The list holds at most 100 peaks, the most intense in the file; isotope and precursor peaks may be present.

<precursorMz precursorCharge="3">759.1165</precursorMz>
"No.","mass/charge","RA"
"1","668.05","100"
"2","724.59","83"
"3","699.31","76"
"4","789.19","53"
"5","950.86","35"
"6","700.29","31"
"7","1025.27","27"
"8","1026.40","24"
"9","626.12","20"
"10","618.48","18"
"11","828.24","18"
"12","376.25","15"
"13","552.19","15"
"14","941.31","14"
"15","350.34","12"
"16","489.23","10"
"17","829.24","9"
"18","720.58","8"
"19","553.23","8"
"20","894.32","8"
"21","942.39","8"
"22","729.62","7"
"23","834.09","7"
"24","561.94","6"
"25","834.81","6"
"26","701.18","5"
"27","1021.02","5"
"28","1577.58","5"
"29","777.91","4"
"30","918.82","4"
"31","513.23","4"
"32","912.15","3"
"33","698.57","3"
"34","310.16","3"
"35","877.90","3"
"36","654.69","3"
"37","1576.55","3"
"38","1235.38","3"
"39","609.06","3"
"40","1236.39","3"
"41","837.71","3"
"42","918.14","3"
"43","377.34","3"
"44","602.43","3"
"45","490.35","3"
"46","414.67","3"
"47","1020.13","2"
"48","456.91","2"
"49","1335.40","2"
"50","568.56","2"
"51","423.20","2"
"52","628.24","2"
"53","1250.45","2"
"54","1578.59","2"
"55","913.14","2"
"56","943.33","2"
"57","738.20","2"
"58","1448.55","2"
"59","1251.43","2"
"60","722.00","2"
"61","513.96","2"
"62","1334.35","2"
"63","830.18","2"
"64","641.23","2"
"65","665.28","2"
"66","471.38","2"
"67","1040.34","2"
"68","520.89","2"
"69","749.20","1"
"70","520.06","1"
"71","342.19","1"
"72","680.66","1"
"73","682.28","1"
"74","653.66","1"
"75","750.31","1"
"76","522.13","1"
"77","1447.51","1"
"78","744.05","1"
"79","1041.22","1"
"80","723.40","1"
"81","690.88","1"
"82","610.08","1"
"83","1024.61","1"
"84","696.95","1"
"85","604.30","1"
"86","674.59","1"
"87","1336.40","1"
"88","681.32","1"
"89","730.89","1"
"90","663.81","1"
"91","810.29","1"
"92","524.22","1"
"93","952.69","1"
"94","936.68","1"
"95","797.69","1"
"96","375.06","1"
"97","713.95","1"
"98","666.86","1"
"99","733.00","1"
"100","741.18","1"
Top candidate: (+229.16)-DFEQYLPLVIEPLIK(+229.16)
Match confidence: 99%
Could also be: none found
Modified residues: a TMT 6/10/11-plex tag on the N-terminus and a TMT 6/10/11-plex tag on K15 | Chemical formula: C104[13C]8H177N19[15N]2O28 | Theoretical neutral mass: 2274.3281 Da | Precursor error: -0.2 ppm | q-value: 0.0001
Peak assignments: 376.25: y1, 489.23: y2, 602.43: y3, 699.31: y4, 350.34: y4^2+, 414.67: y5^2+, 941.31: y6, 1250.45: y9, 626.12: y9^2+, 912.15: b5, 1025.27: b6, 1235.38: b8, 618.48: b8^2+, 668.05: b9^2+, 724.59: b10^2+, 1576.55: b11, 789.19: b11^2+, 950.86: b14^2+, 377.34: y1 isotope, 490.35: y2 isotope, 700.29: y4 isotope, 913.14: b5 isotope, 942.39: y6 isotope, 1236.39: b8 isotope, 1251.43: y9 isotope

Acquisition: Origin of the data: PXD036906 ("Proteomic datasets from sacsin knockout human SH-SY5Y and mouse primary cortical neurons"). The sample under study is from Mus musculus. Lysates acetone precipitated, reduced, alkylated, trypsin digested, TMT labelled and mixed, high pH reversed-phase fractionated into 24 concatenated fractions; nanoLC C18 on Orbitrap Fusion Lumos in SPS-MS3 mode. The protease here was trypsin. Precursors were fragmented using CID. Fragments were measured at unit resolution, so match them within 0.5 m/z.